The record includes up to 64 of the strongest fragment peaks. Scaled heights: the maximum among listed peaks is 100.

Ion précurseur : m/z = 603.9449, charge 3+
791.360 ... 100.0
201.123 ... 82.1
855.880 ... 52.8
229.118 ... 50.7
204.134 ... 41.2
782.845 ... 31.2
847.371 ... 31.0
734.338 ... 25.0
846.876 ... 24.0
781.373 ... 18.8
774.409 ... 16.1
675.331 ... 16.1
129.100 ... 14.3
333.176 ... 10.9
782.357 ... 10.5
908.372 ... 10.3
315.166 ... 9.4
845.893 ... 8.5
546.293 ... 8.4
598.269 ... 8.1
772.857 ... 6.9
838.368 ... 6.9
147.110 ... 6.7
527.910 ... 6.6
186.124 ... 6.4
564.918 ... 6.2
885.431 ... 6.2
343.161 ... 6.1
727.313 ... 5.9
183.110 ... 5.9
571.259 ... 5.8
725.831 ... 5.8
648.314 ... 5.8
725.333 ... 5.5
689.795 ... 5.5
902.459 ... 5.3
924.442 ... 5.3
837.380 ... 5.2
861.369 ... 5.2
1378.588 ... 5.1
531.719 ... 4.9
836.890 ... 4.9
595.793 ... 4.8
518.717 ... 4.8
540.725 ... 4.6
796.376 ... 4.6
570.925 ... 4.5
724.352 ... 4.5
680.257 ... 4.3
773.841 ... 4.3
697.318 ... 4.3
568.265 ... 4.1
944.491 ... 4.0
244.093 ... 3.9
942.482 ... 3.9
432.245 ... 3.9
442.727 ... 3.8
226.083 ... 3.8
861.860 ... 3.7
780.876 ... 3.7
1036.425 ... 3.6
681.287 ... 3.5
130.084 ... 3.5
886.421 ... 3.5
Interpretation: VENGDENKQVENVEGK plus a sodium ion in place of a proton (+21.982 Da), site not determined (highly likely, 90%)
Annotation: {"y1": 147.110, "y2": 204.134, "y3": 333.176, "y4": 432.245, "y5": 546.293, "y6": 675.331, "y8": 902.459, "y13^2": 734.338, "y14^2": 791.360, "y14^3": 527.910, "y15^2": 855.880, "y15^3": 570.925, "b2": 229.118, "b3": 343.161, "b8": 908.372, "b9": 1036.425, "b9^2": 518.717, "b12": 1378.588, "b12^2": 689.795, "y1-17": 130.084, "y2-18": 186.124, "y8-17": 885.431, "y8-18^2": 442.727, "y12-17^2": 697.318, "y13-18^2": 725.333, "y13-17^2": 725.831, "y14-18^2": 782.357, "y14-17^2": 782.845, "y15-18^2": 846.876, "y15-17^2": 847.371, "b12-17^2": 681.287, "a2": 201.123, "a3": 315.166, "parent-17^3": 598.269, "internal EN-18": 226.083, "internal EN": 244.093, "y15^3 iso1": 571.259}

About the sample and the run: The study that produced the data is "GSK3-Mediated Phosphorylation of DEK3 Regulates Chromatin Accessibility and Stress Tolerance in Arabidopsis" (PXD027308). This one is from Arabidopsis thaliana. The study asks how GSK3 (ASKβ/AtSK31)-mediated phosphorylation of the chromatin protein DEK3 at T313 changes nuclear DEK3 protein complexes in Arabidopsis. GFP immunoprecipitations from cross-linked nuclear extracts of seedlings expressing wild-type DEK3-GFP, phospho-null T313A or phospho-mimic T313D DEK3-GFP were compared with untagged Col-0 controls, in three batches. Conditions of this sample: material: seedling nuclei; time: 10 days old; genotype: DEK3-GFP wild type; treatment: GFP immunoprecipitation; extract: anti-GFP pull-down of cross-linked nuclear extract. For digestion, trypsin was used. For these measurements the instrument was Q Exactive and fragmentation was done by HCD.